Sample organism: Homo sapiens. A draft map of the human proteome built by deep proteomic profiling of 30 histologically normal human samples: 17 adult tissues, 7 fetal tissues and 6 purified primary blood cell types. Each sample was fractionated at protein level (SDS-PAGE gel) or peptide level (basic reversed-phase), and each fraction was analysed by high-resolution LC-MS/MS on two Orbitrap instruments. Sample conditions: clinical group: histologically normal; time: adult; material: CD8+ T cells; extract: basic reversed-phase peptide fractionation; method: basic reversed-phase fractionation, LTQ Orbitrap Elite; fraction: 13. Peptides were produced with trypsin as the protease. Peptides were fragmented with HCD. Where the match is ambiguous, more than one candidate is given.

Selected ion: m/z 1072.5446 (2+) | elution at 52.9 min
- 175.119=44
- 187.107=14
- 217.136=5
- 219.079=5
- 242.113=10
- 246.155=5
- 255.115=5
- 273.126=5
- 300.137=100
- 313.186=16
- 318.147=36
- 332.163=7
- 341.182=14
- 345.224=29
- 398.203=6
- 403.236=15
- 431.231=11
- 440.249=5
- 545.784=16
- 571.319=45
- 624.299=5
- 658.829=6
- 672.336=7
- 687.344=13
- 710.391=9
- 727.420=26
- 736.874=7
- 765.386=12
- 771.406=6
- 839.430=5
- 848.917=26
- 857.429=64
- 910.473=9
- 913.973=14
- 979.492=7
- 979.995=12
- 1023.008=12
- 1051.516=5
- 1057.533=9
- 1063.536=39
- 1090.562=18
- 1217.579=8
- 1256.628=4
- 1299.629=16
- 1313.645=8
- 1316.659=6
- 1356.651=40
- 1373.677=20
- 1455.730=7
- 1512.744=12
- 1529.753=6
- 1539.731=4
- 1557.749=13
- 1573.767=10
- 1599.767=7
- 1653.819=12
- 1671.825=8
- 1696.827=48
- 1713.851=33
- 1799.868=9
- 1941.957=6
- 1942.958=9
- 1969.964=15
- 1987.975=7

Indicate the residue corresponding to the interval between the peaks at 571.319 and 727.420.
The residue mass of arginine (R) is 156.101, which matches the gap of 156.101.

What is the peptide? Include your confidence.
VSMLPSGVGPEYAERPEVAR (confidence 0.99)

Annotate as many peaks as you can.
300.137 b3-H2O; 857.429 y16++; 1696.827 y16-NH3; 571.319 y5; 175.119 y1; 1356.651 y12-NH3; 1063.536 precursor-H2O++; 318.147 b3; 1713.851 y16; 345.224 y3; 848.917 y16-NH3++; 727.420 y6; 1373.677 y12; 1090.562 y9; 1299.629 y11-NH3; 403.236 a4; 1969.964 b19; 913.973 y17++; 341.182 int PSGV; 187.107 b2; 687.344 y12++; 765.386 y14++; 979.995 y18++ 13C; 1512.744 y14-NH3; 1023.008 y19++; 431.231 b4; 1573.767 b15; 242.113 int PSG; 1799.868 b17; 710.391 y6-NH3; 910.473 y8-NH3; 1217.579 b12; 332.163 int SML; 979.492 y18++; 1455.730 y13-NH3; 736.874 y13++; 672.336 b7; 1599.767 y15-NH3; 1316.659 y11; 771.406 b8; 398.203 int PSGVG; 658.829 y11++; 219.079 int SM; 839.430 y7-NH3; 246.155 y2

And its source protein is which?
Rho guanine nucleotide exchange factor 18 (ARHGEF18, Q6ZSZ5), residues 1180 to 1199.

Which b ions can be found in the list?
b2, b3, b4, b7, b8, b12, b15, b17 and b19.

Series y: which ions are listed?
y1, y2, y3, y5, y6, y9, y11, y12, y13, y14, y16, y17, y18 and y19.

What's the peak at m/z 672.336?
m/z 672.336 corresponds to b7, i.e. the first 7 residues (VSMLPSG), charge 1+.